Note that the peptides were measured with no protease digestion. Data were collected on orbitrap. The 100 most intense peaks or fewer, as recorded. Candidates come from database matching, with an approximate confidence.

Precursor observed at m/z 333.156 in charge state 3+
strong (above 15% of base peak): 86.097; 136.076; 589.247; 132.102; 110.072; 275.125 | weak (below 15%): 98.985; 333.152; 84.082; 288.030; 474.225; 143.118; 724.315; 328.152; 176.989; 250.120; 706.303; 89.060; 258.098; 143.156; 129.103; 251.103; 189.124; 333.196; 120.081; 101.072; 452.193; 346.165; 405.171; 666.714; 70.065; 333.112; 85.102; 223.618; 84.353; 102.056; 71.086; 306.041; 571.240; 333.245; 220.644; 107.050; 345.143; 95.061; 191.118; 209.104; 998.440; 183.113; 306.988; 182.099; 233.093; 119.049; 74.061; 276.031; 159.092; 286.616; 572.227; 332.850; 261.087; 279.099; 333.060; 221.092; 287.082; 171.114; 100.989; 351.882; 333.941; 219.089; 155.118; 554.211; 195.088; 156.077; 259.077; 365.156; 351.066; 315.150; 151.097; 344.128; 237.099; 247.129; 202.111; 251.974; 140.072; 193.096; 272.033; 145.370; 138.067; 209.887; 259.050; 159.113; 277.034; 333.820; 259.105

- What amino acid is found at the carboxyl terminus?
  It is leucine or isoleucine (L/I).

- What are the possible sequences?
  HHAQDYGGL, very high, 99%

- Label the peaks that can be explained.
  86.097  L/I immonium
101.072  Q immonium
110.072  H immonium
132.102  y1
136.076  Y immonium
138.067  b2 2+
171.114  y2-H2O
189.124  y2
193.096  internal YG-CO
209.104  internal HA
221.092  internal YG
247.129  a2
251.103  internal DY-CO
275.125  b2
279.099  internal DY
286.616  b5-NH3 2+
328.152  b3-H2O
346.165  b3
405.171  b7 2+
452.193  internal HAQD
474.225  b4
571.240  b5-H2O
572.227  b5-NH3
589.247  b5
706.303  y7-NH3

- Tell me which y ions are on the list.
  y1 and y2.

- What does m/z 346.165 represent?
  m/z 346.165 corresponds to b3, i.e. the first 3 residues (HHA), charge 1+.

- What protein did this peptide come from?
  Coatomer subunit beta' (COPB2, P35606), residues 691 to 699.

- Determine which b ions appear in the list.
  b2, b3, b4, b5 and b7.